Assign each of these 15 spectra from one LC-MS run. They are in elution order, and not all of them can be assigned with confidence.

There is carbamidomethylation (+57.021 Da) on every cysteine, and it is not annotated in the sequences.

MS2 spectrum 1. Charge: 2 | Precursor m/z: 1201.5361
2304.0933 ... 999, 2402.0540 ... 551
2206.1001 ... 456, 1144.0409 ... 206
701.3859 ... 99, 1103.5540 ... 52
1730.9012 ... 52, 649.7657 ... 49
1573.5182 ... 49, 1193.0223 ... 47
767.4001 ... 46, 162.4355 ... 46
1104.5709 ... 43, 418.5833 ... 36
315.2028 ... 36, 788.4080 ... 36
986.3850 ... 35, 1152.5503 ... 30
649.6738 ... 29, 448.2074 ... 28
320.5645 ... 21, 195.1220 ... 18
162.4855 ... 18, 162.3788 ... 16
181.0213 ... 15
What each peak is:
315.2028  y3 +PAK
701.3859  y7
788.4080  y8 +S
767.4001  b8-H3PO4
1152.5503  parent-H3PO4++
1193.0223  parent-NH3++
2402.0540  parent
Assignment: KGEGS(ph)PTKGS(ph)PTNNVSPTSTPAK
Conf.: 25%
Competing matches: KGEGS(ph)PTKGSPT(ph)NNVSPTSTPAK (prob. 5%); KGEGS(ph)PTKGSPTNNVS(ph)PTSTPAK (prob. 5%); KGEGSPTKGS(ph)PT(ph)NNVSPTSTPAK (prob. 5%); something else (prob. 60%)
Same sequence; the site is what is uncertain.

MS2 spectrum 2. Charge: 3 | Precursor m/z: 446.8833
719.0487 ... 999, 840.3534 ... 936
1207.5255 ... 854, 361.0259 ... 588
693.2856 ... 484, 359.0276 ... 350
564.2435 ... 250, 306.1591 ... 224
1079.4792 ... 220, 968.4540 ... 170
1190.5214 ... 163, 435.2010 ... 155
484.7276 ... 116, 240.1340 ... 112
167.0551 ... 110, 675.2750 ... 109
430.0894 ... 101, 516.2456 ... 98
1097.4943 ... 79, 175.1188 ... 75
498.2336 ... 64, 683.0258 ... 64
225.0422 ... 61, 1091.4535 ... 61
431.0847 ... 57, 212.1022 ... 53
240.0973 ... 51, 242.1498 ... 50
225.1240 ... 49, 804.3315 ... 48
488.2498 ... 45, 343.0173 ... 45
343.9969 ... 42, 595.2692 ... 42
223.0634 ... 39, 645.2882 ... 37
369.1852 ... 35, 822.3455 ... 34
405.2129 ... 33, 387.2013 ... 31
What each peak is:
175.1188  y1 +R
306.1591  y2 +M
435.2010  y3 +E
564.2435  y4 +E
693.2856  y5 +E
840.3534  y6 +F
968.4540  y7 +K
484.7276  y7++
1097.4943  y8 +E
242.1498  b2 +LQ
675.2750  y5-H2O
822.3455  y6-H2O
1079.4792  y8-H2O
225.1240  b2-NH3
387.2013  int(EKF-H2O)
405.2129  int(EKF)
Assignment: LQEKFEEEMR
Conf.: 99%

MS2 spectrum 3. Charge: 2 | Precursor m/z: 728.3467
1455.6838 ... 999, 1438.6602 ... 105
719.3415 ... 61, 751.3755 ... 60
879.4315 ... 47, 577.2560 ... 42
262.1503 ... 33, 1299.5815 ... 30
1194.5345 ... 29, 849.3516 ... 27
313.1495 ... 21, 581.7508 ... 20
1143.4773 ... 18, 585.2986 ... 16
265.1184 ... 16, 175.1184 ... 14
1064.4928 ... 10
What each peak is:
175.1184  y1 +R
262.1503  y2 +S
577.2560  y5 +EGE
1299.5815  y11
879.4315  b7
1194.5345  b10 +EGE
719.3415  parent-H2O++
1455.6838  parent
Assignment: RPYFTVDEGESR
Conf.: 90%

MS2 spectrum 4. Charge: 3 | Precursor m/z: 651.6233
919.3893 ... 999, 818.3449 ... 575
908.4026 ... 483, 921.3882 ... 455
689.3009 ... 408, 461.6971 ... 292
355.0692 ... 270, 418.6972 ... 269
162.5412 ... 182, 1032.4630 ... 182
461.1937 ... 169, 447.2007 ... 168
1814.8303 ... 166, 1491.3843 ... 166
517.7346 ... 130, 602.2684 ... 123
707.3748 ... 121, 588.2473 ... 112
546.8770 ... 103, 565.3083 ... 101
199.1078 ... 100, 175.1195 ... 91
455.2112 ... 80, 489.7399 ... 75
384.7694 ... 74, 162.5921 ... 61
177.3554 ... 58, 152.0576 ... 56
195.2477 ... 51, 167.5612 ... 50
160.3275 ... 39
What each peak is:
818.3449  y6
919.3893  y7 +T
1032.4630  y8 +L
461.1937  b4
921.3882  b8
517.7346  b9++ +L
Assignment: (ac)-ETTSKSMNLTFS(ph)IEDK
Conf.: 40%
Competing matches: (ac)-ETTSKSMNLT(ph)FSIEDK (prob. 5%); NDKEDLTESS(ph)EISLHR (prob. 5%); something else (prob. 50%)

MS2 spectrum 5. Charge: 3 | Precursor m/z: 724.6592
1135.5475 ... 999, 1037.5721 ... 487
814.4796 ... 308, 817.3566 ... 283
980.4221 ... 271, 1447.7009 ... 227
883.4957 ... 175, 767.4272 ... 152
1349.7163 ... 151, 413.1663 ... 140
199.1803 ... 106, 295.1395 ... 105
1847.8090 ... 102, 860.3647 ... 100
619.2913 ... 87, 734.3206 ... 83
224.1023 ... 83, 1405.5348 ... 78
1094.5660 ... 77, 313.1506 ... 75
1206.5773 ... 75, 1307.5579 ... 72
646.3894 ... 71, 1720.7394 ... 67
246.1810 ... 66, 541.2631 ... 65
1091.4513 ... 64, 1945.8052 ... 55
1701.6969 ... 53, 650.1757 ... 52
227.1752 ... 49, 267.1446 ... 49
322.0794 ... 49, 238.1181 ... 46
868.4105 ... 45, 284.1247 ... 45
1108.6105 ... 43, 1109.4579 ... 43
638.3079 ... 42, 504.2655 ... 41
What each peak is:
246.1810  y2 +VK
504.2655  y4 +EE
619.2913  y5 +D
734.3206  y6 +D
1405.5348  y11
1945.8052  y16
227.1752  b2 +LL
767.4272  b7
1094.5660  b10 +PTE
817.3566  y7-H3PO4
980.4221  y8-H3PO4
1109.4579  y9-H3PO4
1307.5579  y11-H3PO4
860.3647  y15-H3PO4++
1847.8090  y16-H3PO4
199.1803  a2
284.1247  int(PGE)
413.1663  int(PGEE)
Assignment: LLKPGEEPTEYT(ph)DDEEVK
Conf.: 99%

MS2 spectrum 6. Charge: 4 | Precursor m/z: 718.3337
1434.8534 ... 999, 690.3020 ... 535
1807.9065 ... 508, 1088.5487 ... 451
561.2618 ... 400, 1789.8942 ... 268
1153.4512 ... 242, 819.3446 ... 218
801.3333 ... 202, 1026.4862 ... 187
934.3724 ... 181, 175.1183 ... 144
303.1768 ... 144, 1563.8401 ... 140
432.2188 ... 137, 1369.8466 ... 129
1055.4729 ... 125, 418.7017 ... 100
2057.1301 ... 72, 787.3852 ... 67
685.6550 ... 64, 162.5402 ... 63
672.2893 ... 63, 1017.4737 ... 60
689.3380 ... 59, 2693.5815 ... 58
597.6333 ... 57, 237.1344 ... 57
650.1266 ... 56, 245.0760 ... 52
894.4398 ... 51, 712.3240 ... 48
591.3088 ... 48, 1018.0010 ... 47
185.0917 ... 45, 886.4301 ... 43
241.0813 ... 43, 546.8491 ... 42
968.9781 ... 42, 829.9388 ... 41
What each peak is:
175.1183  y1 +R
303.1768  y2 +Q
432.2188  y3 +E
561.2618  y4 +E
690.3020  y5 +E
819.3446  y6 +E
934.3724  y7 +D
1563.8401  b13
1807.9065  b15 +ED
968.9781  b16++ +E
1026.4862  b17++ +D
672.2893  y5-H2O
801.3333  y6-H2O
1789.8942  b15-H2O
245.0760  int(DE)
Assignment: ETIKENIKEHLLDEDEDEEEEQR
Conf.: 90%

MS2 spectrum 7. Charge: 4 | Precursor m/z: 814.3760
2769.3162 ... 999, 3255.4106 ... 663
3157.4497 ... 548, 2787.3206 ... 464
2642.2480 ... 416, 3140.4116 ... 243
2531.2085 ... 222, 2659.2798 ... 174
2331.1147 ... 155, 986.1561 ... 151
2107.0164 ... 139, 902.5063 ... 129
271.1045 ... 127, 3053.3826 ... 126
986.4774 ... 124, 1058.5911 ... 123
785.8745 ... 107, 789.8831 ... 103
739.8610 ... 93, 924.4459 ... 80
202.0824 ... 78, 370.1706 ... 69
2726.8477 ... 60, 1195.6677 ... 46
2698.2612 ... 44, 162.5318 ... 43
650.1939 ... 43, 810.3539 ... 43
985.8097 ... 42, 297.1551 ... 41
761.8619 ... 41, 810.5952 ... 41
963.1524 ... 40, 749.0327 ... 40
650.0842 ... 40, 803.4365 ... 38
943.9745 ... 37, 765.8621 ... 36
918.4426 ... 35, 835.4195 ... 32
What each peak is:
803.4365  y7
902.5063  y8 +V
1058.5911  y10 +GV
1195.6677  y11 +H
943.9745  y17++
2107.0164  y19 +GY
2331.1147  y21 +SH
2531.2085  y23 +TV
2659.2798  y24 +Q
2787.3206  y25 +Q
3053.3826  y27 +S(ph)V
202.0824  b2 +SN
2642.2480  y24-NH3
2769.3162  y25-H2O
271.1045  b3-H3PO4
370.1706  b4-H3PO4
789.8831  parent-H3PO4++++
Assignment: SNS(ph)VQQTVSHGYAFSQEEHGVVSQSQVVR
Conf.: 60%
Competing matches: SNSVQQTVSHGY(ph)AFSQEEHGVVSQSQVVR (prob. 15%); SNSVQQT(ph)VSHGYAFSQEEHGVVSQSQVVR (prob. 5%); SNSVQQTVS(ph)HGYAFSQEEHGVVSQSQVVR (prob. 5%); something else (prob. 15%)
Same sequence; the site is what is uncertain.

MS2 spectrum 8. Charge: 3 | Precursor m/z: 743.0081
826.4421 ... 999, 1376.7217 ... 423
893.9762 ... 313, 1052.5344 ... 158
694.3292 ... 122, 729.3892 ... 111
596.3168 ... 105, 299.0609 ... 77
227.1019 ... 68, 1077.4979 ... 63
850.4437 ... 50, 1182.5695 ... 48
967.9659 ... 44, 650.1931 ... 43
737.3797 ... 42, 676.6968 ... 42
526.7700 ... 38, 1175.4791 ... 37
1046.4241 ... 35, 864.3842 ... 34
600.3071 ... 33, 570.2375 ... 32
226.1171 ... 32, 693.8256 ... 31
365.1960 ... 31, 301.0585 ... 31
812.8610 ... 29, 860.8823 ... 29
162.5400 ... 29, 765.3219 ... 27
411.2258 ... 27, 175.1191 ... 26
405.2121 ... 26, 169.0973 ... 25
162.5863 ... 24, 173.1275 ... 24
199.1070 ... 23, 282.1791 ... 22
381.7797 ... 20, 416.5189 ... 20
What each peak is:
175.1191  y1 +R
729.3892  y6
365.1960  y6++
826.4421  y7 +P
1052.5344  y9 +PE
526.7700  y9++
1046.4241  b9
1175.4791  b10 +E
405.2121  y7-NH3++
226.1171  b2-H2O
227.1019  b2-NH3
570.2375  b5-H3PO4
650.1931  b5-H2O
1077.4979  b10-H3PO4
282.1791  int(PIA)
411.2258  int(PIAE)
Assignment: DKCPS(ph)PPIAEPEPPQLSER
Conf.: 90%

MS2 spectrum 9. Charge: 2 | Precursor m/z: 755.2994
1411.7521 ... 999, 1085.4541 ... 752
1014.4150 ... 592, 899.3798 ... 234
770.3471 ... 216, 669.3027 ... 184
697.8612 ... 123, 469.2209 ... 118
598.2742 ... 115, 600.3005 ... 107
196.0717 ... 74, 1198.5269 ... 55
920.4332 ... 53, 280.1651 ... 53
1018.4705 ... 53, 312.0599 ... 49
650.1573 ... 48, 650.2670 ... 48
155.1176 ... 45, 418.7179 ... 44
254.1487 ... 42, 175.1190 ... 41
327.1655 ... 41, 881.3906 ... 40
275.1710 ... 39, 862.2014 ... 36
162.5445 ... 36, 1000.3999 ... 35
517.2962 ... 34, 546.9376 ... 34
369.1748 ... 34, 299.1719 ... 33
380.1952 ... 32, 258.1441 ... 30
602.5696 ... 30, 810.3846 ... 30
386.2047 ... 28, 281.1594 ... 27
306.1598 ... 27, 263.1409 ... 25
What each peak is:
175.1190  y1 +R
306.1598  y2 +M
469.2209  y3 +Y
598.2742  y4 +E
669.3027  y5 +A
770.3471  y6 +T
899.3798  y7 +E
1014.4150  y8 +D
1085.4541  y9 +A
1198.5269  y10 +I
312.0599  b3 +GSS(ph)
881.3906  y7-H2O
327.1655  b4-H3PO4
Assignment: GSS(ph)IADETAEYMR
Conf.: 55%
Competing matches: GS(ph)SIADETAEYMR (prob. 40%)
Same sequence; the site is what is uncertain.

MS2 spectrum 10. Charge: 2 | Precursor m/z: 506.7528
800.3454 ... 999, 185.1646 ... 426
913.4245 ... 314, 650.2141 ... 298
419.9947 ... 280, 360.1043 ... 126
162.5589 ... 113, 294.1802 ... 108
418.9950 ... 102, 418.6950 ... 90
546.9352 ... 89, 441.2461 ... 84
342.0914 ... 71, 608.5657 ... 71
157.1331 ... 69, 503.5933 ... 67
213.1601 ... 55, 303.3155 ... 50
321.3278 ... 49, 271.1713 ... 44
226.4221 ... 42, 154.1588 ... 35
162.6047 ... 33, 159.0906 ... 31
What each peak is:
294.1802  y2 +FK
441.2461  y3 +F
800.3454  y6 +DED
913.4245  y7 +L
213.1601  b2 +VL
185.1646  a2
342.0914  int(DED-H2O)
360.1043  int(DED)
Assignment: VLDEDFFK
Conf.: 98%

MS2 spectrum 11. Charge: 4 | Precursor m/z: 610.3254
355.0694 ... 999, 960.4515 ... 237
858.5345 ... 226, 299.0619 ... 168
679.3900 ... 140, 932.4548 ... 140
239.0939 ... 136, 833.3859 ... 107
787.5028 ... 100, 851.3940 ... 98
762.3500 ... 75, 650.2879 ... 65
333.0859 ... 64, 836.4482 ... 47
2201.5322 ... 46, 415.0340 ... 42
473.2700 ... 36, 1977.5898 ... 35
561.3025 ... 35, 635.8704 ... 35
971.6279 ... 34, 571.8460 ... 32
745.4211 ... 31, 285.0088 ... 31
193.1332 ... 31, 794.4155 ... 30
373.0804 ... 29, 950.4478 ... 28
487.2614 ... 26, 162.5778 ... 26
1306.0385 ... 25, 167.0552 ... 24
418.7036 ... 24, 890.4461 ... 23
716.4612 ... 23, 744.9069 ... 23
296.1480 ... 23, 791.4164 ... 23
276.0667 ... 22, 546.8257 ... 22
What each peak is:
716.4612  y7
787.5028  y8 +A
858.5345  y9 +A
971.6279  y10 +I
571.8460  y12++ +GN
635.8704  y14++ +GA
679.3900  y15++ +S
744.9069  y16++ +M
851.3940  b9
762.3500  b8-H2O
833.3859  b9-H2O
932.4548  b10-H2O
Assignment: EQASHLGGAVMSGAGNIAAATGLVKK
Conf.: 90%

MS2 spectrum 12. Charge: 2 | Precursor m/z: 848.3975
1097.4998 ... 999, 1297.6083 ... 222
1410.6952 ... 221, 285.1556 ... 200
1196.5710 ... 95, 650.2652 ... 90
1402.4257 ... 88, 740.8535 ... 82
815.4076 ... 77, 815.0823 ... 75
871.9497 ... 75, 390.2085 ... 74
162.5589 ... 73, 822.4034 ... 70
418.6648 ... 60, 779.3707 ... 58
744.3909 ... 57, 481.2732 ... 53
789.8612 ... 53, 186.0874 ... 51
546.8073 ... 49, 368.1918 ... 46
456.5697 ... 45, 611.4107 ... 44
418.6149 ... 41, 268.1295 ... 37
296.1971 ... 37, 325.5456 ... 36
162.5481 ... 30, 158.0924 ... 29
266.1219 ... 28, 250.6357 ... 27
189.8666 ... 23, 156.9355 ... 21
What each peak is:
1297.6083  y10
186.0874  b3 +GAG
285.1556  b4 +V
158.0924  a3
Assignment: GAGVNIS(ph)VTYKAIS(ph)R
Conf.: 20%
Competing matches: GAGVNISVTY(ph)KAIS(ph)R (prob. 10%); GAGVNIS(ph)VT(ph)YKAISR (prob. 10%); GAGVNIS(ph)VTY(ph)KAISR (prob. 10%); something else (prob. 50%)
Same sequence; the site is what is uncertain.
Probable co-eluting peptide: NAVITVPAYFNDSQR [z=2] - y3 390.2085, y9 1097.4998, y10 1196.5710, y12 1410.6952

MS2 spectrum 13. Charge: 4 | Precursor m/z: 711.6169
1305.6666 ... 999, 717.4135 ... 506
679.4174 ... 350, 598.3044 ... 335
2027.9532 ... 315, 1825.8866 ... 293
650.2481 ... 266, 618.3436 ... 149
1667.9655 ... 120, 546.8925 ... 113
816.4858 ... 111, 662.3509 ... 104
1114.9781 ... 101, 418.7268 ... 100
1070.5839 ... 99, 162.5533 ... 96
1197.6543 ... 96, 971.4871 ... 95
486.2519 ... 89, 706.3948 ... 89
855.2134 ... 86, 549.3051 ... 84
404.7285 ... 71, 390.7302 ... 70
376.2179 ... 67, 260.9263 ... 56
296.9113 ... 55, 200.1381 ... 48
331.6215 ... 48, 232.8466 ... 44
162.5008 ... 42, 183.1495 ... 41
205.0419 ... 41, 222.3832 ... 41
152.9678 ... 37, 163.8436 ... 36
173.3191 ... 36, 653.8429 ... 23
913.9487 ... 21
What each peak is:
376.2179  y3 +TQK
618.3436  y5 +EL
717.4135  y6 +V
816.4858  y7 +V
598.3044  b5
404.7285  b7++ +PL
486.2519  b8++ +Y
1070.5839  b9 +V
1825.8866  b16
2027.9532  b18 +MA
Assignment: (pyro)-QVHIHPLYVEGKPDNDMAVVELTQK
Conf.: 90%

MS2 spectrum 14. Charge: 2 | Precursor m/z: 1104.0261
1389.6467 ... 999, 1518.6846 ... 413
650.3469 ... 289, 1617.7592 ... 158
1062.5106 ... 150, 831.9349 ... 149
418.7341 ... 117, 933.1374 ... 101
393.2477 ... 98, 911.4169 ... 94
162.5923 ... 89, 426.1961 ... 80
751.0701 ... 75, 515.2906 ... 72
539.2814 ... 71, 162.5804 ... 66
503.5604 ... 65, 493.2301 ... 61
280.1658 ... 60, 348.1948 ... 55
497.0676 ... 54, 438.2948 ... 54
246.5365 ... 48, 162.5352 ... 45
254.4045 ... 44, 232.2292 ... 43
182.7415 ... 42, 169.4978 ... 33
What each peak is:
1062.5106  y10
1389.6467  y13 +PTE
1518.6846  y14 +E
1617.7592  y15 +V
280.1658  b3-H3PO4
393.2477  b4-H3PO4
Assignment: LPS(ph)IVVEPTESGEVESGELR
Conf.: 90%

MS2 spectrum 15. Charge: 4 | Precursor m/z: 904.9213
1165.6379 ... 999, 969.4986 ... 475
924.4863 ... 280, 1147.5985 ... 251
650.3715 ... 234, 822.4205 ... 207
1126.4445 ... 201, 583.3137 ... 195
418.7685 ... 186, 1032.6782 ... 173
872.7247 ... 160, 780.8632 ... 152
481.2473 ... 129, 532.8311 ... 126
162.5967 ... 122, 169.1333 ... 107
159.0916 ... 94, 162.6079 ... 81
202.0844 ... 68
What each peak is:
822.4205  y7
969.4986  y8 +F
583.3137  y10++ +PV
924.4863  b10
1147.5985  b13-H3PO4
Assignment: KAPFPGPTGAPGS(ph)PGTTQCGPFTCPVFTQLFEGK
Conf.: 55%
Competing matches: something else (prob. 45%)

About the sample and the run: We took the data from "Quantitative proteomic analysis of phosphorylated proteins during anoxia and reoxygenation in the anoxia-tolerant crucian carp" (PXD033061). In terms of species, the sample is from Carassius carassius. Brain tissue lysed, acetone-precipitated, reduced, alkylated and trypsin-digested; phosphopeptides enriched on TiO2; nano-LC C18 50 cm, 180 min gradient; Q Exactive data-dependent top-10 HCD, label-free quantitation. Recorded for this sample: material: brain; extract: phosphopeptides (TiO2 enrichment). Cleavage enzyme: trypsin. Acquisition instrument: Q Exactive.